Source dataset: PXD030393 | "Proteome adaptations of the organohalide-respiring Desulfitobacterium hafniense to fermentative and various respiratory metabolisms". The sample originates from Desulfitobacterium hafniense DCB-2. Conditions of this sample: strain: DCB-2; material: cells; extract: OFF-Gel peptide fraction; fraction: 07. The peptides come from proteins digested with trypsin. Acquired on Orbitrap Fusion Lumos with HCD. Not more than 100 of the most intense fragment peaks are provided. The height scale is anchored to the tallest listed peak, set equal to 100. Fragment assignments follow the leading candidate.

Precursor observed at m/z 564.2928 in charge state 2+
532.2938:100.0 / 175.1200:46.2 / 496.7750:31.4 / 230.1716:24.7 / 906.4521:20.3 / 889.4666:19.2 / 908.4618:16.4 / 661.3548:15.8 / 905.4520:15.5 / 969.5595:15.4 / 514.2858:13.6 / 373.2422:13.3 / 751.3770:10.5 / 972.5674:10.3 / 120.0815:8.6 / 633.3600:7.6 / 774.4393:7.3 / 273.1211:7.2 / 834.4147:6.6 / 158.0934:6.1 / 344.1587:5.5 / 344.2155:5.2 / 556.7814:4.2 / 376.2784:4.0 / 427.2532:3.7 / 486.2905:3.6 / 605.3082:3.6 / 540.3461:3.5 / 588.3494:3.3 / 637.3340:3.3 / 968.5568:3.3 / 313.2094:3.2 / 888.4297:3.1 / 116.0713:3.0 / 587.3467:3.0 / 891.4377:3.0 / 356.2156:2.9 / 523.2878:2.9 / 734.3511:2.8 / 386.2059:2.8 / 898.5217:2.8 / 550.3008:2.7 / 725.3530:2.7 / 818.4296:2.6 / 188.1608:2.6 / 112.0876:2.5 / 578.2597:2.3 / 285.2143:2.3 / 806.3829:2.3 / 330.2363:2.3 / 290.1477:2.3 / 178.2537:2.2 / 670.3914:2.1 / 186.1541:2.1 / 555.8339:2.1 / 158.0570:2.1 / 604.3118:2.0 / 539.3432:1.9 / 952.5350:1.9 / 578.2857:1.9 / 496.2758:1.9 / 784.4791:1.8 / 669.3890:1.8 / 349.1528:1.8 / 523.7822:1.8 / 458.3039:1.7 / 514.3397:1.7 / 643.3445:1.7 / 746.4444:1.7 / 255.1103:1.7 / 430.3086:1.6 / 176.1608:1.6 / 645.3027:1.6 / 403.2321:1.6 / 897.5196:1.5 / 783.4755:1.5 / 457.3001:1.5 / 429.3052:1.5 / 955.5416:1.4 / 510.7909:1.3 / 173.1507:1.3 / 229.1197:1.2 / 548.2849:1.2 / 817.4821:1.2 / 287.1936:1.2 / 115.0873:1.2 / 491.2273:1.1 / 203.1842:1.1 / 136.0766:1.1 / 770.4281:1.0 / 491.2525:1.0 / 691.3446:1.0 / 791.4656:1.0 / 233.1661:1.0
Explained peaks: 175.1200 y1 +R, 290.1477 y2 +D, 403.2321 y3 +L, 550.3008 y4 +F, 637.3340 y5 +S, 751.3770 y6 +N, 491.2525 b2 +[+229.1629]-M[+15.9949]N, 578.2857 b3 +S, 725.3530 b4 +F, 158.0934 y1-NH3, 273.1211 y2-NH3, 386.2059 y3-NH3, 532.2938 y4-H2O, 734.3511 y6-NH3, 427.2532 b2-CH4SO, 514.2858 b3-CH4SO, 661.3548 b4-CH4SO, 774.4393 b5-CH4SO, 889.4666 b6-CH4SO, 349.1528 int. NSF, 112.0876 imm. R-NH3, 120.0815 imm. F, 230.1716 tag ion
Likeliest peptide: [+229.1629]-M[+15.9949]NSFLDR
ID confidence: 0.99
PTMs: a TMT 6/10/11-plex tag on the N-terminus and oxidation on M1; Monoisotopic mass: 1126.5644 Da; Error: +5.9 ppm; Share of listed intensity explained: 51%; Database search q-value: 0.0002; Source protein: Methyl-accepting chemotaxis sensory transducer (Dhaf_4362, B8FVG5); Species: Desulfitobacterium hafniense; Observed mass: 1126.571 Da